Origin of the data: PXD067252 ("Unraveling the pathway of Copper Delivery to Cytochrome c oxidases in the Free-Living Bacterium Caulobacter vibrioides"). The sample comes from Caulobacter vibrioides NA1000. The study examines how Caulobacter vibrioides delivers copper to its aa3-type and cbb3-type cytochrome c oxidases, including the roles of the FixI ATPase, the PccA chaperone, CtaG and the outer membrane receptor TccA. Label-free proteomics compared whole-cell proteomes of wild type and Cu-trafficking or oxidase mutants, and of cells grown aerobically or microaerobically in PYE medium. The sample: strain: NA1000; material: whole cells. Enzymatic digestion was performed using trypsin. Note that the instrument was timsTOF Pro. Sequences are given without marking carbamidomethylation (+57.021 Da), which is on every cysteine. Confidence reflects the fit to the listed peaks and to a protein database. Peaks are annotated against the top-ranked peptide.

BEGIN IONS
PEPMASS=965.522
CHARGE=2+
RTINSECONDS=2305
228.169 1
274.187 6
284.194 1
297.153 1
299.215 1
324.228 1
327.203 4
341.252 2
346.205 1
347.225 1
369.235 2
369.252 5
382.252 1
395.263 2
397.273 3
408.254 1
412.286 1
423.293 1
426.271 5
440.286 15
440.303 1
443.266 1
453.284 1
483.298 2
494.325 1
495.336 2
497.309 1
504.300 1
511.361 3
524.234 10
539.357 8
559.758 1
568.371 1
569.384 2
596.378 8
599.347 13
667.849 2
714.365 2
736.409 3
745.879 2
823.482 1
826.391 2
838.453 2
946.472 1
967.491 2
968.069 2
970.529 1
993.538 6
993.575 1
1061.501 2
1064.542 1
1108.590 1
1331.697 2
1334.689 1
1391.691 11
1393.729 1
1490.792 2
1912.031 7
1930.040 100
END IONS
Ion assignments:
1930.04  p
440.29  b5
599.35  y5
1391.69  y13
596.38  b7
539.36  b6
274.19  y2
993.54  y9
369.25  b4
736.41  y6
511.36  a6
745.88  y14^2
1331.70  b14
667.85  y12^2
341.25  a4
1108.59  y10
284.19  int(LAV)
1064.54  b12-17
228.17  a3
1334.69  y12
Top candidate: AALLAVGPEN(+0.98)GSIHPLDVR
Reliability: good, 95%
Molecular formula: C85H140N24O27 | Bond coverage: 9 of 18 | Order taken from the database: A1-L4, P8-E9, G11-I13, P15-D17, V18-R19